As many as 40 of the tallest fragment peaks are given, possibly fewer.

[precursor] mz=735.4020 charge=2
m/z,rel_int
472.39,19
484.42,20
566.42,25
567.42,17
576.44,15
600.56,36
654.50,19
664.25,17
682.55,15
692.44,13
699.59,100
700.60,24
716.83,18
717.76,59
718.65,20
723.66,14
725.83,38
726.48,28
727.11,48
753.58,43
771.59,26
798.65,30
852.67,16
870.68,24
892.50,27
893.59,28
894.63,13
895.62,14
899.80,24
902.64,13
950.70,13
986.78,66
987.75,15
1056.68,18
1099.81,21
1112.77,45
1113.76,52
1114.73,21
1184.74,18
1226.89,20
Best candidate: AAEVLSTVVQNNPK (prob. 99%)
Elemental formula: C63H108N18O22 | Matched intensity: 54% | Cleavages seen: 9 of 13 | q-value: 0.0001
Fragment assignments: y4 = 472.39; y5 = 600.56; y6 = 699.59; y7 = 798.65; y8 = 899.80; y9 = 986.78; y10 = 1099.81; b5 = 484.42; b8 = 771.59; b9 = 870.68; b11 = 1112.77; b12 = 1226.89; y6-NH3 = 682.55; b7-H2O = 654.50; b8-H2O = 753.58; b9-H2O = 852.67; precursor-H2O++ = 726.48; y6 isotope = 700.60; y9 isotope = 987.75

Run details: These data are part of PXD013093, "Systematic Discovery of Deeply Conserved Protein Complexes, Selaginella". The sample derives from Selaginella moellendorffii. Sample conditions: run type: fraction series; material: green tissue; extract: native protein extract, size exclusion chromatography; fraction: SEC fraction 20. Digestion protease: trypsin. Tandem mass spectra were obtained on Orbitrap Fusion Lumos. Expect fragment mass errors of up to 0.5 m/z.